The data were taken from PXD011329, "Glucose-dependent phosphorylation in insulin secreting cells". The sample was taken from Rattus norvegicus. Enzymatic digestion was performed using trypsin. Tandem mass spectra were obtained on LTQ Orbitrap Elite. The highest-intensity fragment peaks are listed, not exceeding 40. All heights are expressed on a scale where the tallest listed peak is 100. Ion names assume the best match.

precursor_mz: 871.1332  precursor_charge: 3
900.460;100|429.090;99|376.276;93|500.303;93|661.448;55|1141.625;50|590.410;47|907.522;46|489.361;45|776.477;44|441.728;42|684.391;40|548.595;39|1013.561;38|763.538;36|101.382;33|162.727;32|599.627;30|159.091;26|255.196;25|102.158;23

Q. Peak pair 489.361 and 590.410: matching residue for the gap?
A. The separation is 101.049, consistent with threonine (T) at residue mass 101.048.

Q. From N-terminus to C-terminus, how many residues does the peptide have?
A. 19 residues in total.

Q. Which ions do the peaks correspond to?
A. 376.28 (y1 +K[TMT6plex]) | 489.36 (y2 +L) | 590.41 (y3 +T) | 661.45 (y4 +A) | 776.48 (y5 +D) | 907.52 (y6 +M) | 500.30 (b3 +[TMT6plex]-GNV) | 684.39 (b5 +PS) | 900.46 (b7 +SE) | 1013.56 (b8 +L) | 1141.63 (b9 +Q) | 159.09 (immonium W)

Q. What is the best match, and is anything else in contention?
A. [TMT6plex]-GNVPSSELQIYTWMDATLK[TMT6plex] - 99%

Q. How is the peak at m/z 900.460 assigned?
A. At m/z 900.460: b7, corresponding to the first 7 residues (GNVPSSE), charge 1+.

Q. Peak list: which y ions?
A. y1, y2, y3, y4, y5 and y6.

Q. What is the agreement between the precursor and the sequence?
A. Theoretical m/z 871.1329; mass error +0.3 ppm.